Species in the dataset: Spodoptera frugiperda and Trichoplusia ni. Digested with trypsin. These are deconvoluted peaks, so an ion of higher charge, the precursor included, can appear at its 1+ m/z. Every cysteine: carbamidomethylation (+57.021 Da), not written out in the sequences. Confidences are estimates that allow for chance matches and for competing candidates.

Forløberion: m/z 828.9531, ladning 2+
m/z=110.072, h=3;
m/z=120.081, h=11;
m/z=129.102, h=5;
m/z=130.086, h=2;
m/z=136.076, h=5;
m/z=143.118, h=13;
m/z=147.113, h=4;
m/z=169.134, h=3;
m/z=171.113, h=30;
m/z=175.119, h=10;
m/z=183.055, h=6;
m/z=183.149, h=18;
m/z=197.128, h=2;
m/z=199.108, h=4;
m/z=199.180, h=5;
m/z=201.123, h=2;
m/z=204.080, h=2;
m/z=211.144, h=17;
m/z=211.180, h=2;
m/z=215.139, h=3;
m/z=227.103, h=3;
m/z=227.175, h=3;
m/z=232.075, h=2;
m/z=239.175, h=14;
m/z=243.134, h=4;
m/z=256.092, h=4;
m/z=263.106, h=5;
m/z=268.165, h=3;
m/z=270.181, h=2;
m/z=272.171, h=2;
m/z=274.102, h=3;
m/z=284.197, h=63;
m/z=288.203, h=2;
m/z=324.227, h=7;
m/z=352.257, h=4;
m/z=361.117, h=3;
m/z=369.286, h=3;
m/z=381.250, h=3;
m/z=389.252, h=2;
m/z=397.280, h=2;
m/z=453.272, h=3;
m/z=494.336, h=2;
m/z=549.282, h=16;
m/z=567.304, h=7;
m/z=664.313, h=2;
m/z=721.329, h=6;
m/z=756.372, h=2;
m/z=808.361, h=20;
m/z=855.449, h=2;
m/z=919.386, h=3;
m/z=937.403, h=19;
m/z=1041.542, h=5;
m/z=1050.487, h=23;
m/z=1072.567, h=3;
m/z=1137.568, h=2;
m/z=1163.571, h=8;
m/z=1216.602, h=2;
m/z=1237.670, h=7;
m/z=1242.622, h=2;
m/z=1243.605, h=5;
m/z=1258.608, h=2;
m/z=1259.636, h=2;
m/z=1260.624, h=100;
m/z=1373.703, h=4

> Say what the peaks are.
- y1 +R, 175.119
- y2 +L, 288.203
- y3 +T, 389.252
- y4 +C, 549.282
- y5 +D, 664.313
- y6 +G, 721.329
- y7 +S, 808.361
- y8 +E, 937.403
- y9 +L, 1050.487
- y10 +L, 1163.571
- y11 +P, 1260.624
- y12 +L, 1373.703
- b2 +GI, 171.113
- b3 +L, 284.197
- b4 +L, 397.280
- b5 +P, 494.336
- y8-H2O, 919.386
- y11-H2O, 1242.622
- y11-NH3, 1243.605
- a2, 143.118
- a4, 369.286
- internal-LP-CO, 183.149
- internal-TL-H2O, 197.128
- internal-IL-CO, 199.180
- internal-LP, 211.144
- internal-TL, 215.139
- internal-IL, 227.175
- internal-LE, 243.134
- internal-ESG-H2O, 256.092
- internal-ESG, 274.102
- internal-LLP, 324.227
- internal-PLLE, 453.272

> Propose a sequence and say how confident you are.
1) GILLPLLESGDCTLR: 99%

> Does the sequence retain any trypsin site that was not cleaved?
There are none.

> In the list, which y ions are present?
y1, y2, y3, y4, y5, y6, y7, y8, y9, y10, y11 and y12.

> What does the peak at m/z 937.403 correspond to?
The peak at m/z 937.403 comes from y8, that is, the last 8 residues (ESGDCTLR), charge 1+.

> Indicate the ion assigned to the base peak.
m/z 1260.624 corresponds to y11, i.e. the last 11 residues (PLLESGDCTLR), charge 1+.